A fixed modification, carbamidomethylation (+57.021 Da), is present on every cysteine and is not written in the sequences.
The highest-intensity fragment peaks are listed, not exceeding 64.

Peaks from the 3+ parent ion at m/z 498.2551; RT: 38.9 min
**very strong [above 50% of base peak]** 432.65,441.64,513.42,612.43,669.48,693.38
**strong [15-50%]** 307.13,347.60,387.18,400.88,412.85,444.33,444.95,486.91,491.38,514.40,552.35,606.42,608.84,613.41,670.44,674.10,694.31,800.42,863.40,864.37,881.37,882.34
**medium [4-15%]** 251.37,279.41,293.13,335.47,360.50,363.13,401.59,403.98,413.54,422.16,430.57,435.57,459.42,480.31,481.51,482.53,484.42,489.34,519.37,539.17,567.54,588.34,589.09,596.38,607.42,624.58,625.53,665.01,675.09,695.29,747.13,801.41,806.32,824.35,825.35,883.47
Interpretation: KGVDIVGMSDMGGVK, probability 99%
PTMs: none | Formula: C62H109N17O21S2 | Error: +0.6 ppm | Explained intensity: 68% | Bond coverage: 9 of 14 | Species: Chlamydomonas reinhardtii | Measured neutral mass: 1491.743 Da | Residues the ladder does not order: K1-I5
Matched peaks: y4 (360.50); y5 (491.38); y6 (606.42); y7 (693.38); y7++ (347.60); y8 (824.35); y8++ (412.85); y9 (881.37); y9++ (441.64); b5 (513.42); b6 (612.43); b6++ (307.13); b7 (669.48); b7++ (335.47); b8 (800.42); b8++ (400.88); b9++ (444.33); b11++ (567.54); b13++ (624.58); b14++ (674.10); y6-H2O (588.34); b5 M+1 (514.40); y6 M+1 (607.42); b6 M+1 (613.41); b7 M+1 (670.44); y7 M+1 (694.31); b8 M+1 (801.41); y8 M+1 (825.35); y9 M+1 (882.34)

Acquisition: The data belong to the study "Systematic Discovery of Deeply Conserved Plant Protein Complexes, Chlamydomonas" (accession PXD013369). In terms of species, the sample is from Chlamydomonas reinhardtii. Proteins were digested with trypsin. Fragmentation used: CID. Fragment m/z values are accurate only to about 0.5.